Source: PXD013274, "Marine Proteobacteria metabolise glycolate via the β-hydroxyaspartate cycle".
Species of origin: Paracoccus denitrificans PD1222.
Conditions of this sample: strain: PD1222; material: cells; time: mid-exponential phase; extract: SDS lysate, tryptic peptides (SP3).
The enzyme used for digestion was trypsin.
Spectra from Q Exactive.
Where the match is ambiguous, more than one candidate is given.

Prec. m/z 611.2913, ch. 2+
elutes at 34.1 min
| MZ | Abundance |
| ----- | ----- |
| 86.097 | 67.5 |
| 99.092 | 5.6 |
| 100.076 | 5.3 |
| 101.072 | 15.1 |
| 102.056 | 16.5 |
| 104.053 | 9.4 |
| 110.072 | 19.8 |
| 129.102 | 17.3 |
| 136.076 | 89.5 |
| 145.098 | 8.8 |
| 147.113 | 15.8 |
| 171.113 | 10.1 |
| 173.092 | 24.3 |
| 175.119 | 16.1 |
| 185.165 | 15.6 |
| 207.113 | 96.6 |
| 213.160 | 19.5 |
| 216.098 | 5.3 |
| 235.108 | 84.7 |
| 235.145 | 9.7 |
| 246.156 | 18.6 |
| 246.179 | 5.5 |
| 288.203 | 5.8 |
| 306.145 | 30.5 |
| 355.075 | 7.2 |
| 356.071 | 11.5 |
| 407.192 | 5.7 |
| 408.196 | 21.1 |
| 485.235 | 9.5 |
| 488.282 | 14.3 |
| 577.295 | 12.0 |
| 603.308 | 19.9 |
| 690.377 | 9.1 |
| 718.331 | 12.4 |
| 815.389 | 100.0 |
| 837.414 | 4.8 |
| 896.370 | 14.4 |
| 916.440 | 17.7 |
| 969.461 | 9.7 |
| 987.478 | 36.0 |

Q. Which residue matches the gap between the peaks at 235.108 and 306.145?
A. The gap is 71.037, which matches alanine (A), residue mass 71.037.

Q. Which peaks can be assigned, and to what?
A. 175.119 is y1; 246.156 is y2; 488.282 is y4; 603.308 is y5; 718.331 is y6; 815.389 is y7; 408.196 is y7(2+); 916.440 is y8; 987.478 is y9; 235.108 is b2; 306.145 is b3; 407.192 is b4; 969.461 is y9-18; 485.235 is y9-18(2+); 207.113 is a2; 145.098 is internal AT-28; 173.092 is internal AT; 86.097 is imm L/I; 102.056 is imm E; 136.076 is imm Y

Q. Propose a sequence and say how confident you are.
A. AYATPDDLEAR - 0.99

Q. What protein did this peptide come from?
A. Alcohol dehydrogenase 2 (Pden_4549, A1BAR8), residues 236 to 246.

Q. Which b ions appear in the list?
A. b2, b3 and b4.

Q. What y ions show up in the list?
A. y1, y2, y4, y5, y6, y7, y8 and y9.